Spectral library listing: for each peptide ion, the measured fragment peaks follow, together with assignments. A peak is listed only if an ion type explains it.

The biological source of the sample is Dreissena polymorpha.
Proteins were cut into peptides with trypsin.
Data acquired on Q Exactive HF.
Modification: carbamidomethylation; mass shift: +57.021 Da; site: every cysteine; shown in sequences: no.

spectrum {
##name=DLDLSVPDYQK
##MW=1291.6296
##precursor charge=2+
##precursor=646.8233
# m/z (Th);norm. int.;annotation
129.102;3;y1-H2O
130.086;3;y1-NH3
136.076;6;imm Y
147.113;5;y1
201.123;100;a2
213.087;11;internal PD
229.118;44;b2
257.161;5;y2-H2O
258.144;7;y2-NH3
275.171;6;y2
292.129;5;internal YQ
316.150;3;a3
326.135;4;b3-H2O
344.145;41;b3
438.234;17;y3
504.207;14;internal PDYQ
553.262;4;y4
632.302;4;y5-H2O
650.314;66;y5
749.381;9;y6
836.414;15;y7
949.497;5;y8
1064.525;6;y9
}
Confidence: 99%

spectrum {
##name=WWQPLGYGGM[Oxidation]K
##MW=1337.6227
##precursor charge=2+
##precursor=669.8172
# m/z (Th);norm. int.;annotation
101.071;23;imm Q
129.102;31;y1-H2O
136.076;13;imm Y
147.113;9;y1
159.092;80;imm W
344.193;23;y4-CH4SO
345.169;47;a2
373.165;44;b2
408.188;19;y4
501.224;9;b3
507.258;10;y5-CH4SO
564.277;37;y6-CH4SO
628.277;29;y6
677.361;13;y7-CH4SO
774.414;100;y8-CH4SO
838.413;62;y8
949.447;19;y9-NH3
}
Confidence: 99%

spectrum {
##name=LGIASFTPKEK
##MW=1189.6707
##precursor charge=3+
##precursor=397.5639
# m/z (Th);norm. int.;annotation
84.045;3;imm E-H2O
84.081;16;imm K-NH3
86.097;100;imm L/I
120.081;32;imm F
129.102;22;y1-H2O
130.086;4;y1-NH3
143.118;43;a2
147.113;18;y1
171.113;19;b2
226.155;13;internal PK
258.145;3;y2-H2O
355.197;5;internal PKE
501.302;28;y4
602.348;5;y5
731.403;3;y6-H2O
836.449;5;y7
889.476;3;y8-H2O
907.491;5;y8
}
Confidence: 99%

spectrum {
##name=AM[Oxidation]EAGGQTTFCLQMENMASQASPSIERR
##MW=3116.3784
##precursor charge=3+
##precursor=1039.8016
# m/z (Th);norm. int.;annotation
219.080;82;b2
277.085;19;internal M[Oxidation]E
284.124;32;b3-CH4SO
330.111;11;b3-H2O
331.219;28;y2
348.122;83;b3
355.161;24;b4-CH4SO
379.219;16;y6²⁺
419.160;18;b4
422.736;9;y7²⁺
565.800;10;y10²⁺
723.863;14;y13²⁺
740.408;16;y6-NH3
853.901;11;y15²⁺
854.406;13;y15²⁺+i
917.935;12;y16²⁺
974.472;15;y17²⁺
1054.488;28;y18²⁺
1128.028;38;y19²⁺
1170.040;8;y20-NH3²⁺
1178.555;39;y20²⁺
1184.603;10;y11-NH3
1229.073;59;y21²⁺
1284.595;12;y22-NH3²⁺
1293.096;17;y22²⁺
1313.107;8;y23-NH3²⁺
1321.607;33;y23²⁺
1341.611;26;y24-NH3²⁺
1350.120;100;y24²⁺
1377.120;11;y25-NH3²⁺
1385.637;51;y25²⁺
1441.151;18;y26-H2O²⁺
1450.158;56;y26²⁺
}
Confidence: 99%

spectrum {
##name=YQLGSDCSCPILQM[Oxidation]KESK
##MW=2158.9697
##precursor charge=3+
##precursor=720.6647
# m/z (Th);norm. int.;annotation
234.145;23;y2
248.070;7;internal CS
275.101;30;b2-NH3
276.138;7;internal M[Oxidation]K
292.129;100;b2
345.177;12;y3-H2O
363.188;8;y3
371.173;7;internal CPI
373.173;7;internal LGSD
405.215;6;b3
420.118;7;internal GSDC
491.285;14;y4
574.320;14;y5-CH4SO
625.320;7;y10²⁺
638.323;13;y5
702.376;8;y6-CH4SO
748.848;8;y12²⁺
749.345;15;y6-NH3
766.377;18;y6
815.465;26;y7-CH4SO
878.386;11;y15²⁺
879.465;32;y7
992.547;7;y8
1025.601;42;y9-CH4SO
1089.598;52;y9
1185.626;9;y10-CH4SO
1249.614;8;y10
1272.662;7;y11-CH4SO
}
Confidence: 99%